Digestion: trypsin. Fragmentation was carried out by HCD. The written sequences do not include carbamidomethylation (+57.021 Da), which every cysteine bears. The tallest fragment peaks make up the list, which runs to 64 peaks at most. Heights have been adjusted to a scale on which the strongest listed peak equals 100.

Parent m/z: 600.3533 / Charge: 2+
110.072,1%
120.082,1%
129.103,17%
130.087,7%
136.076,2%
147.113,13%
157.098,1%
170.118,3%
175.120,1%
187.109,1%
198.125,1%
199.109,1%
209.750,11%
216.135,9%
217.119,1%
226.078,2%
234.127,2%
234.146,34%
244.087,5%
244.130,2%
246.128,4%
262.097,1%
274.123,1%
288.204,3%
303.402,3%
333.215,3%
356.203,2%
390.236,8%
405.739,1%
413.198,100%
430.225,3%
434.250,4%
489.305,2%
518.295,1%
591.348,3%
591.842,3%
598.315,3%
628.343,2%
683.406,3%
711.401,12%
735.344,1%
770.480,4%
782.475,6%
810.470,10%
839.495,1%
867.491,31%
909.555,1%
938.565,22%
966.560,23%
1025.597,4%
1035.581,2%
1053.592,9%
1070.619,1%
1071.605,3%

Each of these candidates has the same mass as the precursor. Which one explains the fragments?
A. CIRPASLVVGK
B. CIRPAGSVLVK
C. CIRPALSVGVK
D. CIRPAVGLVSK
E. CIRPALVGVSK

E: CIRPALVGVSK. Match counts for b and y ions: 6 for A, 6 for B, 9 for C, 11 for D and 17 for E.

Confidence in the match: high, 99%
Annotated peaks: 129.103 -> y1-H2O | 130.087 -> y1-NH3 | 147.113 -> y1 | 157.098 -> VG internal | 187.109 -> VS internal | 216.135 -> y2-H2O | 217.119 -> y2-NH3 | 234.146 -> y2 | 244.130 -> GVS internal | 246.128 -> a2 | 274.123 -> b2 | 333.215 -> y3 | 356.203 -> b6^2 | 390.236 -> y4 | 405.739 -> b7^2 | 413.198 -> b3-NH3 | 430.225 -> b3 | 434.250 -> b8^2 | 489.305 -> y5 | 518.295 -> b10-H2O^2 | 591.348 -> p-H2O^2 | 591.842 -> p-NH3^2 | 598.315 -> b5 | 683.406 -> a6 | 711.401 -> b6 | 770.480 -> y8 | 782.475 -> a7 | 810.470 -> b7 | 839.495 -> a8 | 867.491 -> b8 | 909.555 -> y9-NH3 | 938.565 -> a9 | 966.560 -> b9 | 1025.597 -> a10 | 1035.581 -> b10-H2O | 1053.592 -> b10